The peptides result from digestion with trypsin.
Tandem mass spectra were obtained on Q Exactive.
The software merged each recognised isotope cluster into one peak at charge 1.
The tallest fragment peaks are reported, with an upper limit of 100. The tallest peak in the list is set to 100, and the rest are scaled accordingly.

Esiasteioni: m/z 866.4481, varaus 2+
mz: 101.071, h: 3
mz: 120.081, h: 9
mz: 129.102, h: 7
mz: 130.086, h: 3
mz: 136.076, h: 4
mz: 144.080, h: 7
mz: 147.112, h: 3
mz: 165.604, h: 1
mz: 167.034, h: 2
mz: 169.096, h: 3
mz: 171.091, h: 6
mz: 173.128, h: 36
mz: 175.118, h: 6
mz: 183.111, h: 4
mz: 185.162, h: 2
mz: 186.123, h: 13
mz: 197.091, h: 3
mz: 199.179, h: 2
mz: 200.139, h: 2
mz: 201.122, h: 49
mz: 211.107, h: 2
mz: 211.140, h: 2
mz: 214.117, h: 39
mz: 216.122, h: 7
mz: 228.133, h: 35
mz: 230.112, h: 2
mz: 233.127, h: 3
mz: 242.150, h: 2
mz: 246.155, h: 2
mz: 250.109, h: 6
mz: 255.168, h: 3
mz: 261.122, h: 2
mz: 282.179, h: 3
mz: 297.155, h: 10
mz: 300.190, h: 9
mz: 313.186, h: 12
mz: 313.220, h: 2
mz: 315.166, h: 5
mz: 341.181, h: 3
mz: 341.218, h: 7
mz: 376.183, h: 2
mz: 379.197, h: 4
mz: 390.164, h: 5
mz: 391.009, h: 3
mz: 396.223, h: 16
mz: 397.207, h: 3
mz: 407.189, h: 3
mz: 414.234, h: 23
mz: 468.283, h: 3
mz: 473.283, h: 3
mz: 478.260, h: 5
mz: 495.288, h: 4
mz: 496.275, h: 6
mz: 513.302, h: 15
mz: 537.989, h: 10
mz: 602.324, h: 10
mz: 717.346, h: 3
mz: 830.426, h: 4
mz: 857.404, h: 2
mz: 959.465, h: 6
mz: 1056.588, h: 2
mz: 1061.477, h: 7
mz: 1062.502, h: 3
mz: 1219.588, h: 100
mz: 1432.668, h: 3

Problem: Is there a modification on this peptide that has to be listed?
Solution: No, there is none to report.

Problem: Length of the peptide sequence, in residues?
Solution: It has 15 residues.

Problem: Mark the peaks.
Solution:
y1 +R 175.118
y2 +A 246.155
y4 +QV 473.283
y5 +E 602.324
y6 +D 717.346
y7 +L 830.426
y8 +E 959.465
y10 +PY 1219.588
b2 +TV 201.122
b3 +V 300.190
b4 +N 414.234
b5 +V 513.302
b2-H2O 183.111
b3-H2O 282.179
b4-H2O 396.223
b4-NH3 397.207
b5-H2O 495.288
b5-NH3 496.275
a2 173.128
internal-VN-CO 186.123
internal-QV-CO 200.139
internal-VN 214.117
internal-QV 228.133
internal-PY-CO 233.127
internal-PY 261.122
internal-VVN 313.186
internal-PYE 390.164
imm Q 101.071
imm Y 136.076

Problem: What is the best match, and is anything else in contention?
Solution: {"TVVNVPYELDEQVAR": 0.99}

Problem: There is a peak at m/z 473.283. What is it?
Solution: At m/z 473.283 the ion is y4, which denotes the last 4 residues (QVAR), charge 1+.